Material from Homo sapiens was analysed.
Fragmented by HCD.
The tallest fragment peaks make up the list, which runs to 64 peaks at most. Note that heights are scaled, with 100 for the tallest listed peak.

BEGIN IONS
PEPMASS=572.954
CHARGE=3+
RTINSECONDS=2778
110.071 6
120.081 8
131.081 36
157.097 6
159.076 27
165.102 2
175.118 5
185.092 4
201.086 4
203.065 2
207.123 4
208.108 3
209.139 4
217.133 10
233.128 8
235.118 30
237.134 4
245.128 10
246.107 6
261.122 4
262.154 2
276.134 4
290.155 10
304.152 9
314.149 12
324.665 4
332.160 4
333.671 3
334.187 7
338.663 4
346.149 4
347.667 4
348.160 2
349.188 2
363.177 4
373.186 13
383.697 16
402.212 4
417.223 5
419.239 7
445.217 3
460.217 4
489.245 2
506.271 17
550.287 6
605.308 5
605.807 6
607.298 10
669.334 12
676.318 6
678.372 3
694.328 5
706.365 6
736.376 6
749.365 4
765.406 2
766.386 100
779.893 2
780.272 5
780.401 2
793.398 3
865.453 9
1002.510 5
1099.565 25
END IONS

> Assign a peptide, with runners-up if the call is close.
SASPFQPHVPYSPFR
Confidence: 99%

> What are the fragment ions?
766.386 y6+, 131.081 a2+, 235.118 int(PH), 159.076 b2+, 1099.565 y9+, 506.271 y4+, 383.697 y6++, 373.186 int(PFQ), 669.334 y5+, 314.149 int(SPF-H2O), 607.298 int(PFQPH), 245.128 y4-NH3++, 865.453 y7+, 233.128 int(PY-CO), 120.081 immonium F, 419.239 y3+, 334.187 int(PHV), 605.807 y10-NH3++, 550.287 y9++, 706.365 int(PFQPHV), 736.376 y12++, 246.107 b3+, 110.071 immonium H, 157.097 int(SP-CO), 1002.510 y8+, 175.118 y1+, 605.308 y10-H2O++, 363.177 int(QPH), 237.134 int(HV), 276.134 int(FQ), 261.122 int(PY), 207.123 int(PH-CO), 460.217 int(SPFQ), 332.160 int(SPF), 209.139 int(HV-CO), 402.212 y3-NH3+, 749.365 y6-NH3+, 185.092 int(SP), 780.401 y13++ 13C, 489.245 y4-NH3+, 779.893 y13++

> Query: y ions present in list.
y1, y3, y4, y5, y6, y7, y8, y9, y12 and y13.

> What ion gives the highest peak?
m/z 766.386, ion y6+, the last 6 residues (PYSPFR), charge 1+.